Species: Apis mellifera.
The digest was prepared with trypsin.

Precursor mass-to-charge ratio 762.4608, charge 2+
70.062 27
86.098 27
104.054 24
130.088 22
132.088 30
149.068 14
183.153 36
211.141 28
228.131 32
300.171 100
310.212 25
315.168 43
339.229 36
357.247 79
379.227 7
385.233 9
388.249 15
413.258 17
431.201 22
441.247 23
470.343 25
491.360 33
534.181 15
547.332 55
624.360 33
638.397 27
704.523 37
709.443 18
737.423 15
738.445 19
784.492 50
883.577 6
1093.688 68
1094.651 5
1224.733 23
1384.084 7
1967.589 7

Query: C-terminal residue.
Lysine [K].

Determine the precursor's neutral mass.
M = (m/z − 1.00728) × 2 = 1522.907 Da.

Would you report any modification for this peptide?
No, nothing to report.

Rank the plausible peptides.
IWMPIVSNLIPLK
Estimated probability: 90%

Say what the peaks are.
300.171 -> b2; 357.247 -> y3; 1093.688 -> y10; 784.492 -> y7; 315.168 -> internal SNL; 624.360 -> internal PIVSNL; 228.131 -> internal NL; 211.141 -> internal PI; 86.098 -> imm(L/I); 310.212 -> internal PIV; 470.343 -> y4; 104.054 -> imm(M); 1224.733 -> y11; 441.247 -> internal MPIV; 130.088 -> y1-NH3; 431.201 -> b3; 883.577 -> y8

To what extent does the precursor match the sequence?
Calculation gives m/z 762.4545, hence an error of +8.2 ppm.

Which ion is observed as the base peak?
The identity of the m/z 300.171 peak is b2: the first 2 residues (IW), charge 1+.

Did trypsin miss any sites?
No missed cleavages.